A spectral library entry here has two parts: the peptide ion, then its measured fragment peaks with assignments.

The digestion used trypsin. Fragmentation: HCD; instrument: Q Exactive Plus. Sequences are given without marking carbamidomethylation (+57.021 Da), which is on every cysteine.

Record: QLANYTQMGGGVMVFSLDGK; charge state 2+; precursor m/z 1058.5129
147.1126 19 y1
159.0918 14
169.1338 10
170.0601 4
172.0716 9 int GGG
186.0873 48 int AN
186.1228 14 y2-H2O
187.1439 100
196.1443 22
197.1284 41
198.0869 7
201.1233 4 int SL
204.1343 78 y2
214.1185 8 int GGV
214.1549 44 a2
215.1389 70
216.0973 4
224.1388 17 b2-H2O
225.1231 15 b2-NH3
229.1181 10 int LD
230.1147 8 int TQ
235.1077 4 int FS
242.1497 31 b2
250.1184 11 int NY-CO
267.1339 4
271.1405 7 int GGGV
278.1138 7 int NY
287.0988 14
295.1750 7 b3-H2O
296.1596 17 b3-NH3
299.1706 10 int LAN
300.1545 4
301.1506 12 y3-H2O
304.1270 4
313.1870 24 b3
316.1645 9
319.1608 85 y3
328.2232 4
333.1920 30
349.1500 9 int ANY
358.1716 4
361.1521 8 int TQM
365.1811 14
374.1860 4
382.2076 10
386.1649 8
400.1825 11
402.1790 11
409.2169 8 b4-H2O
410.2043 16 b4-NH3
432.2482 23 y4
501.2552 4
513.2107 4
519.2767 25 y5
545.3469 7
573.2653 23 b5-NH3
597.2922 9
656.3003 5
666.3463 19 y6
765.4077 7 y7
896.4495 8 y8
946.4957 4
1166.5928 7 y12
1403.7383 7
Confidence: 99%

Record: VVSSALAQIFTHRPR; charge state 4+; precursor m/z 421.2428
120.0803 77 immonium F
120.0864 5
129.0651 11
129.1017 37
132.0801 7
136.0752 37
147.0764 15 int SS-CO
149.0227 19
155.9043 7
157.0600 20 int SS-H2O
157.1328 16
159.0899 9
171.1114 8
171.1486 100 a2
175.0711 7 int SS
175.1184 45 y1
183.0759 13
194.1274 9
197.1291 11
199.1427 16 b2
200.1028 51 int AQ
214.1535 10
223.3024 9
228.0970 56 int SSA-H2O
229.1541 12
235.1073 9
240.1343 10
246.1073 17 int SSA
261.1472 8
263.1032 8
269.3237 7
272.1707 48 y2
312.0307 8
339.2599 9
344.4751 10
345.1747 11 int VSSA
349.1913 9
380.0928 10
407.2279 16 y6++
464.2677 12
473.8888 10
519.2826 11 y8-NH3++
519.7841 14 y8-NH3++ isotope
527.7969 17 y8++
559.5776 11
563.3135 60 y9++
619.8609 12 y10++
649.3557 11 y5-NH3
655.3722 12 y11++
666.3846 13 y5
1281.1249 13
1688.9561 12
Confidence: 99%

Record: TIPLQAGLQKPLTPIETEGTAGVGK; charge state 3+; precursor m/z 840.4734
183.1327 3
183.1491 88 int IP-CO
183.1649 3
186.1236 3 y2-H2O
187.1268 3
187.1440 100 a2
200.1030 4 int QA
204.1342 28 y2
211.1442 51 int IP
215.1385 14 b2
228.1711 4
239.1501 13
240.1337 15
242.1495 18 int LQ
257.1605 7 int QK
294.1809 9 b3-H2O
299.1708 8 int GLQ
303.2026 9 y3
311.2064 3
312.1908 15 b3
325.1873 4
339.2026 59 int PLQ
339.2373 3 int KPL
340.1816 5
353.1820 7
360.2241 17 y4
370.2075 16 int LQAG
382.2437 3
395.2677 3
410.2409 17 int PLQA
431.2583 13 y5
440.2855 8 int KPLT
441.2336 8 int TPIE
467.2565 6
532.3088 7 y6
552.3497 7
579.8010 18 y12++
580.3538 14
589.3316 25 y7
628.2607 3
708.4012 13
710.3320 3
718.3762 9 y8
738.4462 7
819.4211 22 y9
836.4984 10
930.4564 4 y10-H2O
937.5182 3
948.4607 24 y10
984.0456 3 y20++
1039.5599 8 y21-NH3++
1048.5791 6
1061.5432 7 y11
1130.6571 4 b11-NH3
1140.6019 3 y12-H2O
1147.6818 11 b11
1153.1414 9 y23++
1153.6389 19 y23++ isotope
1155.1322 3
1158.5974 38 y12
1259.6339 4 y13
1260.6541 7
1469.7869 37 y15
1597.8951 7 y16
Confidence: 99%

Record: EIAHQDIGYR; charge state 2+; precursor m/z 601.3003
84.0447 12 immonium E-H2O
84.0812 30
86.0967 63 immonium L/I
92.8589 7
101.0711 9 immonium Q
102.0549 11 a1
110.0713 100 immonium H
112.0869 4 immonium R-NH3
115.0865 4
120.0806 7
129.0654 9
129.1021 42
130.0863 13
136.0756 29 immonium Y
136.0855 3
141.1021 3
143.0818 3
147.1124 33
155.0927 4
155.1176 4
157.1336 3
158.0923 13 y1-NH3
159.0758 4
166.0612 3
169.0965 7
171.1126 3 int IG
175.1186 37 y1
181.1082 12 int AH-CO
183.1125 3
192.0763 4
193.0966 4
197.1276 11
200.1393 32
209.1031 25 int AH
215.1387 50 a2
218.1492 13
225.1222 3 b2-H2O
228.1335 12
240.1336 3
243.1332 45 b2
244.0930 3 int QD
249.0987 5
260.1974 17
266.1239 6 int HQ
271.1768 3
311.1711 3
342.2029 29
343.2013 3
359.2635 11
395.2019 12 y3
405.2213 3
427.2003 8
433.2195 3 b4-H2O
444.7190 20 y7++
480.2382 3 y8++
489.2658 7
508.2878 27 y4
592.2946 7 parent-H2O++
604.2914 8
623.3128 16 y5
734.3481 4 y6-NH3
751.3694 30 y6
888.4273 12 y7
959.4682 17 y8
Confidence: 99%

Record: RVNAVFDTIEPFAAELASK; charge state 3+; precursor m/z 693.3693
147.1124 11 y1
157.1336 13 int LA-CO
158.0926 9
159.0912 41
169.1333 9
170.0600 10
175.1188 27
185.1282 11 int LA
187.1435 10 int TI-CO
199.0711 10
201.1232 14 y4-NH3++
207.1123 11
215.1387 9 int TI
217.1331 42 int PF-CO
219.1126 9 int FA
234.1449 24 y2
245.1283 29 int PF
256.1082 11
263.1018 26 int FD
267.1489 17
272.1239 12 int AAE
295.1427 12
305.1814 16 y3
314.1699 10 int AEL
316.1657 29 int PFA
346.1389 19
385.2054 11 int AAEL
387.2011 16 int PFAA
403.1778 10
418.2676 20 y4
427.1930 14
441.2544 29 b4
452.2389 8 b8++
467.2538 17 y9++
498.2360 12
512.3317 16 a5
516.2444 18 int PFAAE
540.3251 78 b5
547.3094 16 y5
595.2812 9
601.3331 10
618.3452 26 y6
629.3318 15 int PFAAEL
687.3934 32 b6
689.3813 36 y7
785.3932 9 b7-NH3
802.4194 100 b7
836.4507 24 y8
839.4023 24
859.4377 16
885.4572 51 b8-H2O
896.4241 35
903.4664 69 b8
933.5047 70 y9
967.4626 25
977.4705 9
988.5612 19 a9
1016.5463 19 b9
1044.5367 11 y10-H2O
1062.5359 17 y10
1114.5341 15
1117.5917 18 a10
1145.5957 31 b10
1201.5525 17
Confidence: 99%